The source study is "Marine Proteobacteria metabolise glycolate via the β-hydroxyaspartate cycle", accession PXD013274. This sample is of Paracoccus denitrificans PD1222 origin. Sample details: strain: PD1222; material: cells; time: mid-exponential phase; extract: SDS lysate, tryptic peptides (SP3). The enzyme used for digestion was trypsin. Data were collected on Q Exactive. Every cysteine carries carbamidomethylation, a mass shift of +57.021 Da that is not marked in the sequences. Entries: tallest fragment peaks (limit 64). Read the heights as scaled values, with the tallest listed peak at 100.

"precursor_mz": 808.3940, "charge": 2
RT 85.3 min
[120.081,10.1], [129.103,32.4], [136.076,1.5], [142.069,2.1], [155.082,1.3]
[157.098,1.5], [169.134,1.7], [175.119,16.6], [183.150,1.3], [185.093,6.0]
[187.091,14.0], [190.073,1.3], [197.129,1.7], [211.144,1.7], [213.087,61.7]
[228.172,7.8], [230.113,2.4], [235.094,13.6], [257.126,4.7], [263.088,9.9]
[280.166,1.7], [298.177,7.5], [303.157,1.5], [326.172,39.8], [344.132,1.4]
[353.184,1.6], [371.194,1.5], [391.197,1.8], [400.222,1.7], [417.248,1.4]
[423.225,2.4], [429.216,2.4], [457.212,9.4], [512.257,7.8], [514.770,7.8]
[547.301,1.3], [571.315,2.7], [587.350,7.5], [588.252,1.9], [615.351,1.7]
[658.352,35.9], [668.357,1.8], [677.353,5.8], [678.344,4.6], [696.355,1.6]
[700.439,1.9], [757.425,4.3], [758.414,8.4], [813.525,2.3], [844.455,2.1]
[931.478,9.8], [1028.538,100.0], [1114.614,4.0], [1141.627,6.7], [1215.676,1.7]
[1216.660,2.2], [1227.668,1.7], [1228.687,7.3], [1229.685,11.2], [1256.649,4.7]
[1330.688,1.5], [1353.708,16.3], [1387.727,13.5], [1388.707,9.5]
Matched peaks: int(PG) 155.082, int(PS-CO) 157.098, int(VP-CO) 169.134, y1+ 175.119, int(LP-CO) 183.150, int(PS) 185.093, int(VP) 197.129, int(LP) 211.144, int(PD) 213.087, a2+ 235.094, b2+ 263.088, int(LPS-H2O) 280.166, int(LPS) 298.177, int(PDL) 326.172, int(PSSV) 371.194, y3+ 391.197, int(PDLP) 423.225, int(MPDL) 457.212, y10++ 514.770, y11++ 571.315, b5+ 588.252, y6+ 658.352, y13-H2O++ 668.357, y13++ 677.353, y7+ 757.425, y8+ 844.455, y9+ 931.478, y10+ 1028.538, y11+ 1141.627, y12+ 1256.649, y13+ 1353.708
Candidate: MMPDLPSSVPGLTDR
Confidence in the match: confident
Runners-up: none
Mods: none
Precursor error: -0.7 ppm
Protein match: SAM-dependent methyltransferase (Pden_2584, A1B577)
Protein positions: 1-15
Measured neutral mass: 1614.773 Da